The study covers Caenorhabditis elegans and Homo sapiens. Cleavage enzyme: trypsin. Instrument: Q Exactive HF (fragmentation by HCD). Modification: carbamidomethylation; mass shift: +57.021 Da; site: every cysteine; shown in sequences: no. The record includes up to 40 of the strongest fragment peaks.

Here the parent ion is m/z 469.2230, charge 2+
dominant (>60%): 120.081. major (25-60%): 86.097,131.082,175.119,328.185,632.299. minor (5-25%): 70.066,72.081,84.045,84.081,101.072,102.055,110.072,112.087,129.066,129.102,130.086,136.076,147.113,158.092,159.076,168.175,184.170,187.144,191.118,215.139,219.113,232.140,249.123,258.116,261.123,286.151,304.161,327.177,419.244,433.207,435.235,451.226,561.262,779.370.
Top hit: SAFAQEER - 0.99
Modified residues: none
Formula: C39H60N12O15
Error: +1.4 ppm
Explained peaks: 120.081 [immonium F] | 131.082 [a(2)] | 632.299 [y(5)] | 175.119 [y(1)] | 159.076 [b(2)] | 561.262 [y(4)] | 191.118 [internal-AF-CO] | 779.370 [y(6)] | 304.161 [y(2)] | 219.113 [internal-AF] | 101.072 [immonium Q] | 433.207 [y(3)] | 158.092 [y(1)-NH3] | 84.045 [immonium E-H2O] | 112.087 [immonium R-NH3] | 286.151 [y(2)-H2O] | 102.055 [immonium E]